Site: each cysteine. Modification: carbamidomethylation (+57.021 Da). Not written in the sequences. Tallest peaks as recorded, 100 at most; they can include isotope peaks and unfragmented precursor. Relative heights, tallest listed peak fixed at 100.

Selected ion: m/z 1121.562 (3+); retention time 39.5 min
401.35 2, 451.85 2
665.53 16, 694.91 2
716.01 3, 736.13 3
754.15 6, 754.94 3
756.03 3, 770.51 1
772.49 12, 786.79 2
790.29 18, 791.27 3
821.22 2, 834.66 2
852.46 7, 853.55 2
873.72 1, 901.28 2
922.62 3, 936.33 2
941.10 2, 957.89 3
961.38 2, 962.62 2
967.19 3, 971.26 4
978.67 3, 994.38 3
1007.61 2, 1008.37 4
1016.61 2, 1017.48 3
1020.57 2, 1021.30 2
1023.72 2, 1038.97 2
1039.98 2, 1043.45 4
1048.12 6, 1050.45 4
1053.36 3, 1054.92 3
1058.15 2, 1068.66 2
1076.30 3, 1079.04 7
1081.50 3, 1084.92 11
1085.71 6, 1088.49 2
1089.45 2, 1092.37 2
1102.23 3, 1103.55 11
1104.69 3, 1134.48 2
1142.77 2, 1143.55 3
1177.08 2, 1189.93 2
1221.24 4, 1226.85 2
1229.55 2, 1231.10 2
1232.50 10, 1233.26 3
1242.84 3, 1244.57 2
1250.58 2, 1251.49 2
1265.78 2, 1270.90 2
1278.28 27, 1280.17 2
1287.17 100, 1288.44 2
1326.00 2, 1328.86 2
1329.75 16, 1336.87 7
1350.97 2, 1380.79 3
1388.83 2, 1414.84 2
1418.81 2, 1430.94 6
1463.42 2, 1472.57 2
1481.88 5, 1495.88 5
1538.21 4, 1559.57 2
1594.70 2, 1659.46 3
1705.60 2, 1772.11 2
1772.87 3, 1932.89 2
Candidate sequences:
#1 DSVASGSSVPSSPVSESVLCTPPNVTYASVILR	fairly confident
PTMs: only the fixed ones | Molecular formula: C144H236N38O52S | Explained intensity: 54% | Backbone bonds with an ion: 12 of 32 | Source protein: Metabotropic glutamate receptor 1 (Grm1, P97772) | Position in protein: 1158-1190 | Protein's organism: Mus musculus | Residues the ladder does not order: D1-A4, S5-S8, P10-P13, V14-V18, P23-V25, T26-V30, L32-R33
Peak assignments: y(24)++ (1287.17), y(24)-H2O++ (1278.28), b(9) (790.29), y(12) (1329.75), y(12)++ (665.53), y(20)++ (1103.55), y(11) (1232.50), y(15)++ (852.46), y(25)++ (1336.87), y(13) (1430.94), b(30)++ (1481.88), y(29)++ (1495.88), b(25)++ (1221.24), b(12)-H2O (1043.45), b(31)++ (1538.21), y(13)++ (716.01), b(9) isotope (791.27), b(21)++ (1017.48), y(8) (922.62), b(19) (1772.87), b(20) (1932.89)

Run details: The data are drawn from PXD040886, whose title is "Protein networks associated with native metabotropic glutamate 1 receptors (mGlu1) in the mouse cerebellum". Sample origin: Mus musculus. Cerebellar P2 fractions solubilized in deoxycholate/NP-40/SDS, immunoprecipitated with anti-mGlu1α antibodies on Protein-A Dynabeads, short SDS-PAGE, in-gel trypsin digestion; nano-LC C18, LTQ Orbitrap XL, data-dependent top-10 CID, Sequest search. The proteins underwent trypsin digestion. Precursors were fragmented using CID. Fragment tolerance: 0.5 m/z.